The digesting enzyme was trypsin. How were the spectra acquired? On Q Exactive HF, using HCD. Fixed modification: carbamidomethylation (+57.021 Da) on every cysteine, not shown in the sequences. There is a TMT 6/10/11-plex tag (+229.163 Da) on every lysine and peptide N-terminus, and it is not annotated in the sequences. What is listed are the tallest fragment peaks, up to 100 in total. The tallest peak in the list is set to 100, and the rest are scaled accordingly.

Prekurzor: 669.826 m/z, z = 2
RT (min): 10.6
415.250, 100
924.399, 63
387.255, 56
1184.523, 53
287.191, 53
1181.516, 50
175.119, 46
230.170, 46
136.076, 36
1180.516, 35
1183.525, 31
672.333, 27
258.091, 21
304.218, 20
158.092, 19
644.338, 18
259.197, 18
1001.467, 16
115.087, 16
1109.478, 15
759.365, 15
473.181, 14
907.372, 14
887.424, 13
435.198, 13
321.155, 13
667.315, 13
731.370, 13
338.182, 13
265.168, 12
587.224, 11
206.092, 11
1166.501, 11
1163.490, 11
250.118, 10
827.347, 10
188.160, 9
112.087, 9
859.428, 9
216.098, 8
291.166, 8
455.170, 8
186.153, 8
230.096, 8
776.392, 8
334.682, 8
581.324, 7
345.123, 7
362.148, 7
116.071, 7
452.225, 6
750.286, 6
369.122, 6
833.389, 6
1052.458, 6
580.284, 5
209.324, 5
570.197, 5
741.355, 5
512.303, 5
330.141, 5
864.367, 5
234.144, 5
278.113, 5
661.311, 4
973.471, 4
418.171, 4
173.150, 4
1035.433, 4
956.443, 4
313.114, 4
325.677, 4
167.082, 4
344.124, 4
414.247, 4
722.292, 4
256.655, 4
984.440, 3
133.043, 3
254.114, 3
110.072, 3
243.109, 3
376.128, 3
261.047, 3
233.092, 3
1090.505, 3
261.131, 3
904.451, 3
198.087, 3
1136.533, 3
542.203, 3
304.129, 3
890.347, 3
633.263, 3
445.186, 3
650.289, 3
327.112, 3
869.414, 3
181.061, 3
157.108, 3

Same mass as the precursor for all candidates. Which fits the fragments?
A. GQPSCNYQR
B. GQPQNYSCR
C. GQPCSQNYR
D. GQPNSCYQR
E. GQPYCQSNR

GQPCSQNYR, option C. The counts of b and y ions that match are 9 for A, 7 for B, 15 for C, 7 for D and 7 for E.

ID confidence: almost certain
Fragment annotation:
415.250 b2
924.399 y7
387.255 a2
287.191 b1
175.119 y1
230.170 tag ion
136.076 imm. Y
672.333 b4
258.091 internal-PC
158.092 y1-NH3
644.338 a4
259.197 a1
1001.467 b7
759.365 b5
473.181 internal-QPCS
907.372 y7-NH3
887.424 b6
435.198 y3-NH3
321.155 y2-NH3
667.315 y5
731.370 a5
338.182 y2
587.224 internal-PCSQN
250.118 internal-NY-CO
827.347 y6
112.087 imm. R-NH3
859.428 a6
216.098 internal-SQ
230.096 internal-PC-CO
345.123 internal-PCS
452.225 y3
750.286 internal-PCSQNY
1052.458 y8
580.284 y4
741.355 b5-H2O
512.303 b3
330.141 internal-SQN
278.113 internal-NY
661.311 precursor-NH3++
973.471 a7
1035.433 y8-NH3
984.440 b7-NH3
133.043 imm. C(cam)
243.109 internal-QN
376.128 internal-CSQ
198.087 internal-SQ-H2O
650.289 y5-NH3
327.112 internal-PCS-H2O
869.414 b6-H2O
157.108 y1-H2O